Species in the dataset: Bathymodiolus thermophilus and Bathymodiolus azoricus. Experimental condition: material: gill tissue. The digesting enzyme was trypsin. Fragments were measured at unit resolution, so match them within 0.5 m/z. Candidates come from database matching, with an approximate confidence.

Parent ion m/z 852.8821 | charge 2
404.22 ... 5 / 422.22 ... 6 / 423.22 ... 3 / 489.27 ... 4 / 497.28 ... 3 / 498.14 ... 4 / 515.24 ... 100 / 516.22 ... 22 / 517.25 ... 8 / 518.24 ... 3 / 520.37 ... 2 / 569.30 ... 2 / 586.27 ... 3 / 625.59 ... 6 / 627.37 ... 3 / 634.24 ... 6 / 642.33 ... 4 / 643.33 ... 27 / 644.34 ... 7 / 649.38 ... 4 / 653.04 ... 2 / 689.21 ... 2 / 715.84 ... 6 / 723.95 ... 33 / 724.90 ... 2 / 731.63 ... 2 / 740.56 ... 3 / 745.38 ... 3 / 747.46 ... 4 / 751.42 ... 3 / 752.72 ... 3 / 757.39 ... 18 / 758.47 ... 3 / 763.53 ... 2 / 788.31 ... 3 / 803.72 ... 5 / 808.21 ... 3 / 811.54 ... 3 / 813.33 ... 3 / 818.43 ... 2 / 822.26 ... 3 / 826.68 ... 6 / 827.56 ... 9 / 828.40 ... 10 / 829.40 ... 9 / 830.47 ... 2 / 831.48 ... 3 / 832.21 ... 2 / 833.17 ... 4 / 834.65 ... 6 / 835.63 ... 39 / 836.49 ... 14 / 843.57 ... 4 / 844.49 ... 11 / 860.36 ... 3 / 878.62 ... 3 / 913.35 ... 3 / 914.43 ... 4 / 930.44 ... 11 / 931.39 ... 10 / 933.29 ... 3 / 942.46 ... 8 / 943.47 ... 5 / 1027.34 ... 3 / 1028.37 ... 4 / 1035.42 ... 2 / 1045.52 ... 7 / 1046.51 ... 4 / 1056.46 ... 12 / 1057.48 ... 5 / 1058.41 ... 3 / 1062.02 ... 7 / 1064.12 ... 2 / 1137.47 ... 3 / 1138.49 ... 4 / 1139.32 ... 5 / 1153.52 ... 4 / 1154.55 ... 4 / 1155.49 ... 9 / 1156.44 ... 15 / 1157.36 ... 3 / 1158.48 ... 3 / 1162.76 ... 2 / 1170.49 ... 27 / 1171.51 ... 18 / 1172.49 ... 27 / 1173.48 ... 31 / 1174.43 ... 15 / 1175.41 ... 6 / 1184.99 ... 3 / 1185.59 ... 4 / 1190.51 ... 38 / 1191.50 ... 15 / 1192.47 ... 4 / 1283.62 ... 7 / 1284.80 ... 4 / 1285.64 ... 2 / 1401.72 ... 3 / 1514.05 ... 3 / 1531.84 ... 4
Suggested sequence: EEYINNNANQPNER, very strong, 99%
Monoisotopic mass: 1703.7499 Da; Mass error: -0.2 ppm; Matched intensity: 60%; Backbone bonds with an ion: 10 of 13; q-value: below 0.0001; Observed mass: 1703.750 Da
Marked peaks: 515.24: y(4); 1190.51: b(10); 723.95: y(12)(2+); 1173.48: b(10)-NH3; 643.33: y(5); 1172.49: b(10)-H2O; 1170.49: y(10); 516.22: y(4) 13C; 757.39: y(6); 1171.51: y(10) 13C; 1191.50: b(10) 13C; 1174.43: b(10)-NH3 13C; 1056.46: y(9); 930.44: b(8)-H2O; 828.40: y(7); 942.46: y(8); 644.34: y(5) 13C; 1045.52: b(9)-NH3; 1283.62: y(11); 422.22: b(3); 404.22: b(3)-H2O; 1057.48: y(9) 13C; 943.47: y(8) 13C; 1153.52: y(10)-NH3; 1284.80: y(11) 13C; 1154.55: y(10)-NH3 13C; 649.38: b(5); 1046.51: b(9)-NH3 13C; 745.38: b(6)-H2O; 1401.72: b(12); 497.28: y(4)-H2O; 860.36: b(7)-NH3; 758.47: y(6) 13C